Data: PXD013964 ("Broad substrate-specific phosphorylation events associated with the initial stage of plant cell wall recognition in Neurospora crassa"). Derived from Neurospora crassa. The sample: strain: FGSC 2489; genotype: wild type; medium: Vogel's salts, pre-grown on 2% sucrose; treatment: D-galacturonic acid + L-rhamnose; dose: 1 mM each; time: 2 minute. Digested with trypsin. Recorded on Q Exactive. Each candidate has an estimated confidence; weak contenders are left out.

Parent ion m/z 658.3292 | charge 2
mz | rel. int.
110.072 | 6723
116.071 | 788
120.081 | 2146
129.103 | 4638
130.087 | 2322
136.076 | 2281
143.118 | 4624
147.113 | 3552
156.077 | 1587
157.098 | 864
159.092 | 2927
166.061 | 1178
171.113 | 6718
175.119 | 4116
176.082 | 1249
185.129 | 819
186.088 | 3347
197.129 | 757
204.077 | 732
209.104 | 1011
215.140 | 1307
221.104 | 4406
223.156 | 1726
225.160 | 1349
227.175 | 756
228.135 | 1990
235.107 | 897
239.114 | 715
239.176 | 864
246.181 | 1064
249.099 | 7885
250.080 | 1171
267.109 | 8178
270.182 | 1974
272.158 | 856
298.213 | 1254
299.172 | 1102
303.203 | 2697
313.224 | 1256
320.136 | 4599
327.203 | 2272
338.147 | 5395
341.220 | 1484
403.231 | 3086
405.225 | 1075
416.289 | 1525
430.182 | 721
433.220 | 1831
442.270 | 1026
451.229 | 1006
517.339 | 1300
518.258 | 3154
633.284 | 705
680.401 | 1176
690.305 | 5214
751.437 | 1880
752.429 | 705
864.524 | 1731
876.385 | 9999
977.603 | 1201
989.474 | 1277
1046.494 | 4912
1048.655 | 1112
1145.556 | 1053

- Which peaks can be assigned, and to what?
  y(1) +R: 175.119
y(3) +VE: 403.231
y(4) +D: 518.258
y(5) +D: 633.284
y(6) +G: 690.305
y(7) +W: 876.385
y(8) +I: 989.474
y(9) +G: 1046.494
y(10) +V: 1145.556
b(2) +VA: 171.113
b(3) +V: 270.182
b(4) +G: 327.203
y(7)-NH3^2+: 430.182
a(2): 143.118
int AVG: 228.135
int AVGI: 341.220
immonium W: 159.092

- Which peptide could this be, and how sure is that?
  VAVGIWGDDVER
Match confidence: 0.90

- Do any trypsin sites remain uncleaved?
  No site was missed.

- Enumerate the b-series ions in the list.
  b2, b3 and b4.

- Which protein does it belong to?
  Ribonucleoside-diphosphate reductase large chain (rnr-1, Q9UW15), residues 174 to 185.